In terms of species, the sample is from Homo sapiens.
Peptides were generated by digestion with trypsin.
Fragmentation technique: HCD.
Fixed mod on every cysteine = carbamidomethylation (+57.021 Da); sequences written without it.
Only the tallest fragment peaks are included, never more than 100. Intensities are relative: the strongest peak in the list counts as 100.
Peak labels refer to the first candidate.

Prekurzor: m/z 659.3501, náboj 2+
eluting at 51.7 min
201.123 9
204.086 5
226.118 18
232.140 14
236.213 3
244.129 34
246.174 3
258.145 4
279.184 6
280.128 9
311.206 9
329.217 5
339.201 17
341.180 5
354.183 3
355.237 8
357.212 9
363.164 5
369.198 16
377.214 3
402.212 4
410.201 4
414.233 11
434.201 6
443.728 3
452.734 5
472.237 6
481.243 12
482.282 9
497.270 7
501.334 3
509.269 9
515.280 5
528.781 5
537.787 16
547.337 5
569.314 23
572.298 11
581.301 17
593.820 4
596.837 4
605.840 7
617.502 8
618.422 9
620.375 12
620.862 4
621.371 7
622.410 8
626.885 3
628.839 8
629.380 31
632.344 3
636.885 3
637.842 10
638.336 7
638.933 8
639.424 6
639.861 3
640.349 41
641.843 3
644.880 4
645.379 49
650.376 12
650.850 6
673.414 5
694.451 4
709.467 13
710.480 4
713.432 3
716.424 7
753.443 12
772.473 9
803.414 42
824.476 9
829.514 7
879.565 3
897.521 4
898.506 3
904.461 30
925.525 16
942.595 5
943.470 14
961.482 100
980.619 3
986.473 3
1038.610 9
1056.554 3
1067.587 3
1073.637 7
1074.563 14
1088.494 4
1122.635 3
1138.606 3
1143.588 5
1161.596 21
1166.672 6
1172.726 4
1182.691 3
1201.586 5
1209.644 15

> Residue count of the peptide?
12 residues long.

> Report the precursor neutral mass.
1316.686 Da, i.e. (m/z − 1.00728) × 2.

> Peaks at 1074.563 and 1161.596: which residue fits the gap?
Subtraction gives 87.033, which matches the residue mass of serine (S) (87.032).

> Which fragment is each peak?
y2 = 232.140, y3 = 369.198, y4 = 482.282, y5 = 569.314, y6 = 640.349, y7 = 803.414, y7^2 = 402.212, y8 = 904.461, y8^2 = 452.734, y9 = 961.482, y9^2 = 481.243, y10 = 1074.563, y10^2 = 537.787, y11 = 1161.596, y11^2 = 581.301, b2 = 244.129, b3 = 357.212, b4 = 414.233, b5 = 515.280, y8-H2O^2 = 443.728, y9-H2O = 943.470, y9-H2O^2 = 472.237, y10-H2O = 1056.554, y10-H2O^2 = 528.781, b2-H2O = 226.118, b3-H2O = 339.201, b5-H2O = 497.270, a3 = 329.217, SL internal = 201.123, SLG internal = 258.145

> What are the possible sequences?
{"(+43.01)-LSLGTYASLHGR": 0.99}

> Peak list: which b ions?
b2, b3, b4 and b5.

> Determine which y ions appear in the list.
y2, y3, y4, y5, y6, y7, y8, y9, y10 and y11.